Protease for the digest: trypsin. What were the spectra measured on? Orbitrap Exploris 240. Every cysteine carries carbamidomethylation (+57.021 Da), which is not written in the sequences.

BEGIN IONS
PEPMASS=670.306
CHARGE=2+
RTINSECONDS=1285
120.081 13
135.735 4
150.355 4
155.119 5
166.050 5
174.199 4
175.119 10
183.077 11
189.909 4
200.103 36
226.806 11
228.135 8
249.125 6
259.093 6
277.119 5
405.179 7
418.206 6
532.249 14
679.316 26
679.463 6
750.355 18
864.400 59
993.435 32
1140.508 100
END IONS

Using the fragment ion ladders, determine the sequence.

The precursor has m/z 670.306 and charge 2+, which gives a neutral mass of 1338.597 Da.

y-ion series, C-terminus onward, starting at 19.018 (water plus a proton):
y1 175.119: +156.101 = R
y3 418.206: +243.087 = possibly D + Q, or E + N, or G + W
y4 532.249: +114.043 = N
y5 679.316: +147.067 = F
y6 750.355: +71.039 = A
y7 864.400: +114.045 = N
y8 993.435: +129.035 = E
y9 1140.508: +147.073 = F
MH+ - last y ion: 199.10 = possibly A + Q

These singly charged ions give only part of the sequence: [199.10 Da]FENAFN[243.087 Da]R.

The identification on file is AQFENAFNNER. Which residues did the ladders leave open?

199.10 = AQ (calculated 199.096)
243.087 = NE (calculated 243.086)
The peptide's calculated mass is 1338.595 Da.

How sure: very high, 99%
What each peak is: imm(F) 120.08, y1 175.12, b2-NH3 183.08, b2 200.10, int FE-CO 249.13, int FE 277.12, int QFE 405.18, y3 418.21, y4 532.25, y5 679.32, y6 750.36, y7 864.40, y8 993.44, y9 1140.51